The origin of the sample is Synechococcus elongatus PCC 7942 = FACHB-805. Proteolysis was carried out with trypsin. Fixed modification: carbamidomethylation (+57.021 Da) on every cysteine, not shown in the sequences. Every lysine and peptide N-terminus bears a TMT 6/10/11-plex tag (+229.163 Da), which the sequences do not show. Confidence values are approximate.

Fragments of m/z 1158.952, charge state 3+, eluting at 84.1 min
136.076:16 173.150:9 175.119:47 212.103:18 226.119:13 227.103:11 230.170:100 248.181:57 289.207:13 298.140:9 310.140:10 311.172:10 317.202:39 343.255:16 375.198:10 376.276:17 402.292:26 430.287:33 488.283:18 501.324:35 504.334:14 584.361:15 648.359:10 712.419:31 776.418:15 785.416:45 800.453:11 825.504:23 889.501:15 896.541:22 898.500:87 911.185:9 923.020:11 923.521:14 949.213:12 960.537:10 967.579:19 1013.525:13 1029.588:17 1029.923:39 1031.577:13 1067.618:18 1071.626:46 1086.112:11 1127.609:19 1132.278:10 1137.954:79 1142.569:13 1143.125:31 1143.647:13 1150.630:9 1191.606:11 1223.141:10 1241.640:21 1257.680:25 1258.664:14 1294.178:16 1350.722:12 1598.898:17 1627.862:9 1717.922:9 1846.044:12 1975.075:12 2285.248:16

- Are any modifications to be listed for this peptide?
  Yes, it is modified: oxidation on M4.

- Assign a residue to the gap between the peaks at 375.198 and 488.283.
  The gap comes to 113.085. The residue that fits is leucine or isoleucine (L/I), residue mass 113.084.

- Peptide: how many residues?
  Peptide length = 27 residues.

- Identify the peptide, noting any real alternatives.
  SIAM(ox)QIAACPNVEFVKVEDIPAEIAER
Probability correct: 99%
Other candidates: none found

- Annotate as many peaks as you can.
  y1 +R = 175.119 | y3 +AE = 375.198 | y4 +I = 488.283 | y7 +PAE = 785.416 | y8 +I = 898.500 | y9 +D = 1013.525 | y10 +E = 1142.569 | y11 +V = 1241.640 | y12 +K = 1598.898 | y14++ +FV = 923.020 | b1 +S = 317.202 | b2 +I = 430.287 | b3 +A = 501.324 | b4 +M(ox) = 648.359 | b5 +Q = 776.418 | b6 +I = 889.501 | b7 +A = 960.537 | b8 +A = 1031.577 | b9 +C = 1191.606 | b4-CH4SO = 584.361 | b5-CH4SO = 712.419 | b6-CH4SO = 825.504 | b7-CH4SO = 896.541 | b8-CH4SO = 967.579 | b9-CH4SO = 1127.609 | b18-NH3++ = 1223.141 | a1 = 289.207 | a2 = 402.292 | internal PAE = 298.140 | internal PNV = 311.172 | intact tag = 230.170 | y14++ isotope = 923.521